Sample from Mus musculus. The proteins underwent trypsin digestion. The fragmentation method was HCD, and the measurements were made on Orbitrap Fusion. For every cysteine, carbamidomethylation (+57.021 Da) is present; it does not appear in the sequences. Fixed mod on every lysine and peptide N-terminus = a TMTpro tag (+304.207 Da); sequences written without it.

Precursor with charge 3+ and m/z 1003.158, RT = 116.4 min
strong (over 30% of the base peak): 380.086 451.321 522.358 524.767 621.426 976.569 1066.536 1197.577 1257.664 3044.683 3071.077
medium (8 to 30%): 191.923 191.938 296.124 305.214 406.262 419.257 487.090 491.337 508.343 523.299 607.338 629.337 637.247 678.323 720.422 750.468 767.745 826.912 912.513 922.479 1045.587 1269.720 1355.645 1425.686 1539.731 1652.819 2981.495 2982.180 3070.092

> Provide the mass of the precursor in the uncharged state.
That works out to 3006.452 Da: (m/z − 1.00728) × 3.

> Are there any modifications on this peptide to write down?
Yes. Modification(s): phosphorylation on S16.

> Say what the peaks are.
y1 +K = 451.32, y2 +A = 522.36, y3 +V = 621.43, y4 +E = 750.47, y6 +PE = 976.57, y9 +PDS[+79.9663] = 1355.65, y9^2 = 678.32, b1 +N = 419.26, b3 +ST = 607.34, b4 +L = 720.42, b6 +SD = 922.48, b8 +SG = 1066.54, b9 +M = 1197.58, b11 +ID = 1425.69, b12 +N = 1539.73, b13 +L = 1652.82, y7-98 = 1045.59, y7-98^2 = 523.30, y9-98 = 1257.66, y9-98^2 = 629.34, int(PDS[+79.9663]) = 380.09, intact tag = 305.21

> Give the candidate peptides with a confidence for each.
{"NSTLSDSGMIDNLPDS[+79.9663]PEEVAK": 0.99}

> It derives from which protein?
SH3 domain-binding protein 4 (Sh3bp4, Q921I6), residues 116 to 137.